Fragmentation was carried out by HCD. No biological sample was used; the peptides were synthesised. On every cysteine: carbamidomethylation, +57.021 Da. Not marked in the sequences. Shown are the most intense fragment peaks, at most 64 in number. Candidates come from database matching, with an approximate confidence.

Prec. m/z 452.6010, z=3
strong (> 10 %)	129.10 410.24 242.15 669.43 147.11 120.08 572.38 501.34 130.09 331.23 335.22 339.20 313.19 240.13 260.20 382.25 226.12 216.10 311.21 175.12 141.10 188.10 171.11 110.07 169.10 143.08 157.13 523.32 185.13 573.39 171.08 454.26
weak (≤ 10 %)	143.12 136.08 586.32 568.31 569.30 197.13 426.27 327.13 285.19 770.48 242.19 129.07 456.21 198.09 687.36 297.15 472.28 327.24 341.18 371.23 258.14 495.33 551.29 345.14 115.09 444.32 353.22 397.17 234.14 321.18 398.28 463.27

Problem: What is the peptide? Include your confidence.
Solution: NTEKLTPAGLAIK
Chance of being right: 99%

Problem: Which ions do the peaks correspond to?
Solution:
y(1): 147.11
y(2): 260.20
y(3): 331.23
y(4): 444.32
y(5): 501.34
y(6): 572.38
y(7): 669.43
y(7)^2+: 335.22
y(8): 770.48
b(2): 216.10
b(3): 345.14
b(5): 586.32
b(6): 687.36
y(1)-18: 129.10
y(1)-17: 130.09
y(2)-18: 242.19
b(2)-18: 198.09
b(3)-18: 327.13
b(4)-17: 456.21
b(5)-18: 568.31
a(2): 188.10
internal PAG: 226.12
internal AGL: 242.15
internal AGLA: 313.19
internal PAGL: 339.20
internal EKL-18: 353.22
internal EKL: 371.23
internal PAGLA: 410.24
internal TEKL: 472.28
internal PAGLAI: 523.32

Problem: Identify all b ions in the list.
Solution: b2, b3, b5 and b6.

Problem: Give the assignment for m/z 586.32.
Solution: At m/z 586.32: b(5), corresponding to the first 5 residues (NTEKL), charge 1+.

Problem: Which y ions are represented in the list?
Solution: y1, y2, y3, y4, y5, y6, y7 and y8.

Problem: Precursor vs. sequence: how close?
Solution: Error -0.6 ppm vs. calculated m/z 452.6013.